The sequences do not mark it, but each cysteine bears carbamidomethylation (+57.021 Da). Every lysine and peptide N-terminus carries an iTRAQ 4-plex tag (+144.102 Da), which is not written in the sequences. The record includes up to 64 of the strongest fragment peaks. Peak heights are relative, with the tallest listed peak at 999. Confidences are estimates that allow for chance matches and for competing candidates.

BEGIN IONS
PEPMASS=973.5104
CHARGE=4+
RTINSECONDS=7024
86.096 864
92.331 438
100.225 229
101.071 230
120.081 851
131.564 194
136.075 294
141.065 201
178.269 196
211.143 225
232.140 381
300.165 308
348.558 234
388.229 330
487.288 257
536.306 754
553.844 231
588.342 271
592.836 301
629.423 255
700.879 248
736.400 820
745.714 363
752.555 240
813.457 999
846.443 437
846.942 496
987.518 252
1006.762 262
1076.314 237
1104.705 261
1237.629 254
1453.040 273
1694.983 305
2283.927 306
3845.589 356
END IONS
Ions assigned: y2 +GR 232.14, y4 +GV 388.23, y6 +TV 588.34, y8 +PQ 813.46, b7^2 536.31, b8^2 +L 592.84, b10^2 +TD 700.88, b11^2 +A 736.40, b13^2 +YG 846.44, y23-17^2 1237.63, imm L/I 86.10, imm Q 101.07, imm F 120.08, imm Y 136.08, b13^2 M+1 846.94
Interpretation: LNSKPQDLTDAYGPPSNFLEIDIFNPQTVGVGR
Probability: 90%
Other candidates: n/a
Modified residues: only the fixed ones; Molecular formula: C169[13C]6H272N44[15N]2O54; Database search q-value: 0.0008

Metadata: The study profiles the whole proteomes of 7 Helicobacter pylori strains by LC-MS/MS. It searches the data against a non-redundant tryptic peptide database built from 52 sequenced H. pylori genomes, so that strains without a sequenced genome can also be analysed. Strains are clustered by proteome profile and compared with genome-based clustering, and phosphorylation sites are identified. The sample: organism: Helicobacter pylori. Protein cleavage by trypsin.